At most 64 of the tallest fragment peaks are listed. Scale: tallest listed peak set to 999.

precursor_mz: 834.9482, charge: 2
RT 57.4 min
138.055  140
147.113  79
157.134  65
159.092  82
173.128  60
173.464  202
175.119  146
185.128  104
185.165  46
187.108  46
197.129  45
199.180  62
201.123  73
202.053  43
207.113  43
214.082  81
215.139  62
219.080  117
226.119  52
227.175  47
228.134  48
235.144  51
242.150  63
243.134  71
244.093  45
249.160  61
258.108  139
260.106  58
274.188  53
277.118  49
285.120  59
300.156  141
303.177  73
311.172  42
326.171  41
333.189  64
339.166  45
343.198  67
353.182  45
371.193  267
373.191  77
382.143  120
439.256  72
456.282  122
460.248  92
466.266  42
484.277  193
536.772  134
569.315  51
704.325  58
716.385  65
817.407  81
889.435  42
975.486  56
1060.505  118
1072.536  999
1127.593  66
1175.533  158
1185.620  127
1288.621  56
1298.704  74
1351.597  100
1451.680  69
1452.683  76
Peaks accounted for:
175.12 y1
333.19 y3
569.32 y5
716.39 y6
975.49 y8
1072.54 y9
536.77 y9++
1185.62 y10
1298.70 y11
185.13 b2
242.15 b3
371.19 b4
484.28 b5
353.18 b4-H2O
466.27 b5-H2O
157.13 a2
343.20 a4
456.28 a5
187.11 int. VS
199.18 int. LL-CO
215.14 int. EL-CO
227.18 int. LL
243.13 int. EL
258.11 int. AGE
260.11 int. C[Carbamidomethyl]V
300.16 int. GEL
Best match: IAGELLPC[Carbamidomethyl]VFHVSAR, probability 0.99
Formula: C75H121N21O20S
Monoisotopic mass: 1667.8817 Da
Matched intensity: 54%
Backbone bonds with an ion: 10 of 14
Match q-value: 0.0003
Measured neutral mass: 1667.882 Da
Order not shown by the fragments: I1-A2, C8-V9, H11-V12, S13-A14
Further peaks fit a co-eluting peptide: AM[Oxidation]YIDGWIEDGEVR/2 at m/z 835.38, with b2 219.08, y2 274.19, b3 382.14, y4 460.25, y6 704.33, y7 817.41, y9 1060.51, y10 1175.53, y11 1288.62, y12 1451.68

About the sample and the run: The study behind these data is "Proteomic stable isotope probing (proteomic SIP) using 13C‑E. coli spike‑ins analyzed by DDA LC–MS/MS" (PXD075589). Experimental condition: organism: mouse gut microbiome with Escherichia coli spike-in; material: feces peptides spiked with E. coli peptides; treatment: 13C-labeled E. coli peptide spike-in; dose: 2 atom% 13C. Proteolysis: trypsin. Fragmentation was carried out by HCD, with Orbitrap Fusion as the instrument.